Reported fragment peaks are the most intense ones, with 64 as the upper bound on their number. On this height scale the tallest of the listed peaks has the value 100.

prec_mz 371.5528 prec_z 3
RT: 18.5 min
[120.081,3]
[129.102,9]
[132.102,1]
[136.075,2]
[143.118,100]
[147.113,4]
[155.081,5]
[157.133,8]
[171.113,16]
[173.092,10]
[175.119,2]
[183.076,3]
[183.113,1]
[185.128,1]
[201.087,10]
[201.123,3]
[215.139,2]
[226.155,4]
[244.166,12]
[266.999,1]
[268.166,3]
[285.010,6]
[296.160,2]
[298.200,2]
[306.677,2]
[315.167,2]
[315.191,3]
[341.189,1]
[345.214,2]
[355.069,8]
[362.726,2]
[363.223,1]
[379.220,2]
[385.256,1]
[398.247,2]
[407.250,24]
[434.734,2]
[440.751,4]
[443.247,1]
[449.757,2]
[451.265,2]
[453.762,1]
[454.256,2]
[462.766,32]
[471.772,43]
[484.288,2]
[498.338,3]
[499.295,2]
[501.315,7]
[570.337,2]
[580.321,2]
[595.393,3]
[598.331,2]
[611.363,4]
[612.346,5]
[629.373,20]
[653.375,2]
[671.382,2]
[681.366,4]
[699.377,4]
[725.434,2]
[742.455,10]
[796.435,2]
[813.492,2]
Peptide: GLEAIQRTPK
Match probability: 99%
Alternatives: nothing close
Elemental formula: C48H85N15O15; Monoisotopic mass: 1111.6350 Da; Intensity explained: 79%; Backbone bonds with an ion: 8 of 9; From protein: Beta-2-microglobulin (B2M, P61769); Species: Homo sapiens; Precursor neutral mass: 1111.637 Da; Residues whose order the peaks leave open: G1-L2
Annotation: 129.102 = y1-H2O, 143.118 = a2, 147.113 = y1, 157.133 = int(AI-CO), 171.113 = b2, 173.092 = int(EA-CO), 183.076 = int(EA-H2O), 185.128 = int(AI), 201.087 = int(EA), 226.155 = y2-H2O, 244.166 = y2, 306.677 = y5-NH3++, 315.191 = y5++, 345.214 = y3, 362.726 = y6-H2O++, 363.223 = y6-NH3++, 398.247 = y7-H2O++, 407.250 = y7++, 462.766 = y8-H2O++, 471.772 = y8++, 484.288 = y4-NH3, 499.295 = int(IQRT), 501.315 = y4, 611.363 = y5-H2O, 629.373 = y5, 725.434 = y6-NH3, 742.455 = y6, 813.492 = y7

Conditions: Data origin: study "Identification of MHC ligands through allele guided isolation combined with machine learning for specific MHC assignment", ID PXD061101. Material from Homo sapiens was analysed. Sample details: strain: LP-1; material: cell line MHC class I immunopeptides; extract: 35% acetonitrile C18 elution. The spectra come from peptides that were not subjected to protease digestion. Fragmentation by HCD; spectra measured on Q Exactive.